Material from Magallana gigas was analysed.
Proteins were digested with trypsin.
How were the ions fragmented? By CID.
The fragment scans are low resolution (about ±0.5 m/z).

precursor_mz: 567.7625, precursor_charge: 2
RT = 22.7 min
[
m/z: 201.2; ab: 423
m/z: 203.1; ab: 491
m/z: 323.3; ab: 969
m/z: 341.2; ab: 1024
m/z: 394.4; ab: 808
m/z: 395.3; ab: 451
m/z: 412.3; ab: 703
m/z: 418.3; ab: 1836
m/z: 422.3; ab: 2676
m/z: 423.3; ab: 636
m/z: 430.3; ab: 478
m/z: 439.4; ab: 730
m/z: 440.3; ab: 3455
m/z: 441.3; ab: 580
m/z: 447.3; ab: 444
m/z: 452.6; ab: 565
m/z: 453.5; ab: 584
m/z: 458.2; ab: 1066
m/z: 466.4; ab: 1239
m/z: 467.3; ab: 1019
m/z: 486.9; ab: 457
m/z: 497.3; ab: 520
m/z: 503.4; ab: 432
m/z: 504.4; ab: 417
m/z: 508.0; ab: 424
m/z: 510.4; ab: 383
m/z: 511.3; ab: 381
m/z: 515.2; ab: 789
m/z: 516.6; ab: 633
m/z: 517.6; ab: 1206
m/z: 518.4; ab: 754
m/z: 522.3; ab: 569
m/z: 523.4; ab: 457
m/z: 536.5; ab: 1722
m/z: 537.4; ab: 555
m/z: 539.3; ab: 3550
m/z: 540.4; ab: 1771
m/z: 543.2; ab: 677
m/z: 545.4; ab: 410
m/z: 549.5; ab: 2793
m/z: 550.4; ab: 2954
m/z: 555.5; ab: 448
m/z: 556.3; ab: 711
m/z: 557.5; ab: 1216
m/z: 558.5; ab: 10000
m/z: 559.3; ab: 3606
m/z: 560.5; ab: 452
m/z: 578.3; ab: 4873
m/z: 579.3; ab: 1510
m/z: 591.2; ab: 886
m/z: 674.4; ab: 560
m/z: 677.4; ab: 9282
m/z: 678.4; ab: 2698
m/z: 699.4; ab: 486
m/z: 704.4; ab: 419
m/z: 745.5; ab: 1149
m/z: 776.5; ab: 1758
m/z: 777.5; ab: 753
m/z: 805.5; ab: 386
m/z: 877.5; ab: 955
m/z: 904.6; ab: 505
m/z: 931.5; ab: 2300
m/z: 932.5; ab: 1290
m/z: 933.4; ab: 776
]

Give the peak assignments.
418.3  y(4)
578.3  y(5) +C[Carbamidomethyl]
677.4  y(6) +V
776.5  y(7) +V
877.5  y(8) +T
439.4  y(8) 2+
503.4  y(10) 2+ +GA
458.2  b(5)
557.5  b(6) +V
931.5  y(9)-NH3
341.2  b(4)-H2O
440.3  b(5)-H2O
539.3  b(6)-H2O
699.4  b(7)-H2O
558.5  parent-H2O 2+
441.3  b(5)-H2O 13C
579.3  y(5) 13C
678.4  y(6) 13C
777.5  y(7) 13C
932.5  y(9)-NH3 13C

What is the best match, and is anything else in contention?
EGATVVC[Carbamidomethyl]GGER
How sure: very high, 99%
Close rivals: none

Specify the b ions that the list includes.
b5 and b6.

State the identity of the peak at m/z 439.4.
The peak at m/z 439.4 is the ion y(8) 2+, which here means the last 8 residues (TVVCGGER), charge 2+.

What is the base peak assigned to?
m/z 558.5 is labelled parent-H2O 2+, which refers to the whole peptide after loss of water.